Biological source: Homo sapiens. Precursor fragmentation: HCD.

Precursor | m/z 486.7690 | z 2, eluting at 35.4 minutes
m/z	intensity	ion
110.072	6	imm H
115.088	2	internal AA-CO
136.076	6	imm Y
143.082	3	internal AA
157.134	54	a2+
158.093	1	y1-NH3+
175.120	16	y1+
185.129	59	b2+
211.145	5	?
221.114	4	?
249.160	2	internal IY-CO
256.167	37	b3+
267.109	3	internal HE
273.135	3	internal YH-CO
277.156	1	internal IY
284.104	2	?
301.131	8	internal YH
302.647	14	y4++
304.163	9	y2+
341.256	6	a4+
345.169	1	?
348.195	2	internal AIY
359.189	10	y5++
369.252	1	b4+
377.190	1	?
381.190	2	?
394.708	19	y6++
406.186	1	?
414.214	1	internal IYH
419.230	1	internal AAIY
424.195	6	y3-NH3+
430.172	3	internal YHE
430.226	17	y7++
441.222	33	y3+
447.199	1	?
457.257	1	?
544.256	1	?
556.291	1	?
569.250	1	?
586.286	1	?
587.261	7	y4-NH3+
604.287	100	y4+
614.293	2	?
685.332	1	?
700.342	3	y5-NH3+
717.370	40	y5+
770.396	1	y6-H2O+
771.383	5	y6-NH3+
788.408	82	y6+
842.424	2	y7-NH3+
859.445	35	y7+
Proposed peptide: LAAIYHER
Reliability: very strong, 99%
Competing matches: none
Modified residues: none
Formula: C44H69N13O12
Intensity explained: 96%
Backbone bonds with an ion: 7 of 7
Protein: Glycerophosphocholine cholinephosphodiesterase ENPP6 (ENPP6, Q6UWR7)
Neutral mass: 971.523 Da